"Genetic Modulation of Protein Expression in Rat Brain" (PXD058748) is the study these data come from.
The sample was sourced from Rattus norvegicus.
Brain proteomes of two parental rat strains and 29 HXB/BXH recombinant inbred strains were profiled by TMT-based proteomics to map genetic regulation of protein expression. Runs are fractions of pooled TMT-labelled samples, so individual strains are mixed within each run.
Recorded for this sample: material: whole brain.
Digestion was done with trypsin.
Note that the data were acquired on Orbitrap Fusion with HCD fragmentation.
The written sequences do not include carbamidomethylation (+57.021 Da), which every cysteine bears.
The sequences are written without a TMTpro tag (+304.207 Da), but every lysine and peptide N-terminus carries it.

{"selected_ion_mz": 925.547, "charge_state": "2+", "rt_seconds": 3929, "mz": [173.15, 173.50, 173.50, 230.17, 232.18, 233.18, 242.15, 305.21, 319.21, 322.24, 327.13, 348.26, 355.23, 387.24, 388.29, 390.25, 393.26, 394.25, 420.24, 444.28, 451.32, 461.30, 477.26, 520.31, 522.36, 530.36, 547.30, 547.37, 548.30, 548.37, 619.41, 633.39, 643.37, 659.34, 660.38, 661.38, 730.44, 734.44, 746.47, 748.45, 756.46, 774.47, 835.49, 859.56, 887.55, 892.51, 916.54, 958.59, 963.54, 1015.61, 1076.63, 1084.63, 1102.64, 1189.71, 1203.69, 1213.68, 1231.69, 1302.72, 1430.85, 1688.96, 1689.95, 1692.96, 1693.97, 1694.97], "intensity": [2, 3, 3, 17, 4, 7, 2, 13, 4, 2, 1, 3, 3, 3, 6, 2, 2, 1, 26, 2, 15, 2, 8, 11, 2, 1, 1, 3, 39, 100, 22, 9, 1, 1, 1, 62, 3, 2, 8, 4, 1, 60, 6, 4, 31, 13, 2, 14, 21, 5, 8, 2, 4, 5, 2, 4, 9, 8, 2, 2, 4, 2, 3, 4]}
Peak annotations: y1 +K at 451.32; y2 +P at 548.37; y3 +A at 619.41; y4 +E at 748.45; y5 +S at 835.49; y6 +G at 892.51; y7 +A at 963.54; y8 +I at 1076.63; y9 +L at 1189.71; y12 +GAL at 1430.85; b1 +D at 420.24; b2 +G at 477.26; b3 +A at 548.30; b4 +L at 661.38; b5 +L at 774.47; b6 +I at 887.55; b7 +A at 958.59; b8 +G at 1015.61; b9 +S at 1102.64; b10 +E at 1231.69; b11 +A at 1302.72; y2-H2O at 530.36; y4-H2O at 730.44; b4-H2O at 643.37; b5-H2O at 756.46; b9-H2O at 1084.63; b10-H2O at 1213.68; a3 at 520.31; a4 at 633.39; a5 at 746.47; a6 at 859.56; a10 at 1203.69; precursor-H2O 2+ at 916.54; internal GAL at 242.15; internal GALL at 355.23; cleaved tag at 305.21
Leading candidate: DGALLIAGSEAPK
Chance of being right: 0.99
Modified residues: only the fixed ones
Molecular formula: C70[13C]14H142N16[15N]4O25
Residues the ladder does not order: none